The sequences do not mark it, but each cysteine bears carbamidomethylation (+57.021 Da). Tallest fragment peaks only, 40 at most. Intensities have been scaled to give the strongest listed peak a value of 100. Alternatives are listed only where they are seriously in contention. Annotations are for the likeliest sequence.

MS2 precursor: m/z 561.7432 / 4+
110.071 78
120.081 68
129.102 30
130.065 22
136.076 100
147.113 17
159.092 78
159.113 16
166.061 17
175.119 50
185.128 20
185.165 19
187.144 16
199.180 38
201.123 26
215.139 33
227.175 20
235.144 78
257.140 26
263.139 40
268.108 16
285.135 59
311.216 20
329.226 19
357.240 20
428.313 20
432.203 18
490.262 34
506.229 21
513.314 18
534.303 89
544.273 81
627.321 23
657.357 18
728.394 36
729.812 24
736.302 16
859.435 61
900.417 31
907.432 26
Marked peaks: y1 +R at 175.119, y4 +TVD at 490.262, y5 +H at 627.321, y8 +GSE at 900.417, b2 +FH at 285.135, b3 +F at 432.203, y9-NH3++ at 506.229, y14-H2O++ at 736.302, a2 at 257.140, imm(H) at 110.071, imm(F) at 120.081, imm(W) at 159.092
Best hit: FHFHWGSSDDQGSEHTVDR (0.90)
Mods: none | Formula: C97H130N30O33 | Mass error: +0.9 ppm | Bonds covered: 6 of 18 | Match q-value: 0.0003 | Species: Bos taurus | Precursor neutral mass: 2242.944 Da | Cleavage: one end was not made by the enzyme

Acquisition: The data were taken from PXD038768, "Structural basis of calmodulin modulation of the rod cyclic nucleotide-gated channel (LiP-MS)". Taxon: Bos taurus. Sample details: material: rod outer segment membranes. Digestion protease: trypsin. The mass spectrometer used was Orbitrap Exploris 480, with HCD as the fragmentation method.